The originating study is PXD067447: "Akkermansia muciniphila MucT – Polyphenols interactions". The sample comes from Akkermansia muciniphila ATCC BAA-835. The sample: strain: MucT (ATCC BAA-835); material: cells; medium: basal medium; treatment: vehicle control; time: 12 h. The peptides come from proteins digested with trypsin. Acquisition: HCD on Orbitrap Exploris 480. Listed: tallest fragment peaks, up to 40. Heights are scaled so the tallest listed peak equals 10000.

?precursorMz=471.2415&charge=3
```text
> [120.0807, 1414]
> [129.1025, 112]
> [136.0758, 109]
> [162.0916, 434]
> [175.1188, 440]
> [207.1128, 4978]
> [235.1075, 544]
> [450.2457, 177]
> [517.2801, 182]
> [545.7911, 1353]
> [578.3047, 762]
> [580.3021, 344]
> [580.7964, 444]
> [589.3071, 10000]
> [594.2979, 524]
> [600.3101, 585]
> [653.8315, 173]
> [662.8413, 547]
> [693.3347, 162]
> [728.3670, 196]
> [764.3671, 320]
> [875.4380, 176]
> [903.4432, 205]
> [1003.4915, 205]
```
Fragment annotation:
175.12 y1
450.25 y3
578.30 y4
693.33 y5
764.37 y6
517.28 y8 2+
545.79 y9 2+
589.31 y10 2+
662.84 y11 2+
235.11 b2
903.44 y7-NH3
580.30 y10-H2O 2+
580.80 y10-NH3 2+
653.83 y11-H2O 2+
207.11 a2
120.08 immonium F
Peptide call: SFSGLRADQFQR
Chance of being right: 99%
Modifications: none
Calculated monoisotopic mass: 1410.7004 Da
Error: +1.6 ppm
Matched intensity: 90%
Bonds covered: 9 of 11
Neutral mass: 1410.703 Da